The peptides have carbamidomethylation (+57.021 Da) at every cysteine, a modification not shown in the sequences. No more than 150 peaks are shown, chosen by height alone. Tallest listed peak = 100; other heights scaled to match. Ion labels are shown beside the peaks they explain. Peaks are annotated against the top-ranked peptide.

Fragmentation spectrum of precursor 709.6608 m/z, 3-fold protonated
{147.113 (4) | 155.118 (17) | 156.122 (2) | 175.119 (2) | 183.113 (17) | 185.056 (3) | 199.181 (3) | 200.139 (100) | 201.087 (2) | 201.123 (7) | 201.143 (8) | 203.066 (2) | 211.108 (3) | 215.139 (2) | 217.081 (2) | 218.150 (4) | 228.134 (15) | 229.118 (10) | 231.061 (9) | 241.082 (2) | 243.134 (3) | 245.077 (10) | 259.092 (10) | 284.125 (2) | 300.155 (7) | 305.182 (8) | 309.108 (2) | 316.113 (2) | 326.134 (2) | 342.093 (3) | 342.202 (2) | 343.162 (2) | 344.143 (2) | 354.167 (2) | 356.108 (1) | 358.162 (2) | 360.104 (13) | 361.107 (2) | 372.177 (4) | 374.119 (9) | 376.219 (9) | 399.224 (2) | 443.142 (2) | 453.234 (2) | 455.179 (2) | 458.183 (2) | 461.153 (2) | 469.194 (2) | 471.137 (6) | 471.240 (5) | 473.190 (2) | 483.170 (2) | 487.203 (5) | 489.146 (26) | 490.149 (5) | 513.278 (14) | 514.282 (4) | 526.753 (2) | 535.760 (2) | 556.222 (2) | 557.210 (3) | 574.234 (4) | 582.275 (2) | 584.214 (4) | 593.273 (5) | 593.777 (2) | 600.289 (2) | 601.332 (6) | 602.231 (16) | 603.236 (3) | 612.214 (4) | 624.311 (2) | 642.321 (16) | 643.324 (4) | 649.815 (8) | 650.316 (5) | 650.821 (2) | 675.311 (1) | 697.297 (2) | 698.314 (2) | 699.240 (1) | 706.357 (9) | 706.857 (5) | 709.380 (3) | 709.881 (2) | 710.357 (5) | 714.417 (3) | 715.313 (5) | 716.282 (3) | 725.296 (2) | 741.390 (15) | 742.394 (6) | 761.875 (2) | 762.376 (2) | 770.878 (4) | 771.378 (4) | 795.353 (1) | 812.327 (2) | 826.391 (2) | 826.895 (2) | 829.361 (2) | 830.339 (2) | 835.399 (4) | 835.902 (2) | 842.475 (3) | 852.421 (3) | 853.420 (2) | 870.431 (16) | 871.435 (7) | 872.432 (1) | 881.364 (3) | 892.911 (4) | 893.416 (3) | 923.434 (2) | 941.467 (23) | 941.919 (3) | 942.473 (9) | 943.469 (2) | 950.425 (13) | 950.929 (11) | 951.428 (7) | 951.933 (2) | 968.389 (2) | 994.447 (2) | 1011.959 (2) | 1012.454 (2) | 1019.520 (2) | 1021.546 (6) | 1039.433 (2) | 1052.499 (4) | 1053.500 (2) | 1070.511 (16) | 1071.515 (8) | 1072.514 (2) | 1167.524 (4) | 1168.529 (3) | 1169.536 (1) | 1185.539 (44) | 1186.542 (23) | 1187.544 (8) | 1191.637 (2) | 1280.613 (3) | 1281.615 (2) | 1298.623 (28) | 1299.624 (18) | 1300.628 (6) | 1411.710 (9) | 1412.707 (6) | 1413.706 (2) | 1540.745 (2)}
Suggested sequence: none found
Precursor neutral mass: 2125.961 Da

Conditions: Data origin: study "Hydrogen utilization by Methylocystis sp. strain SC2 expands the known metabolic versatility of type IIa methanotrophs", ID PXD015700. Material from Methylocystis hydrogenophila was analysed. Recorded for this sample: strain: SC2; material: cells. Cleavage enzyme: trypsin. Mass spectrometer: Q Exactive.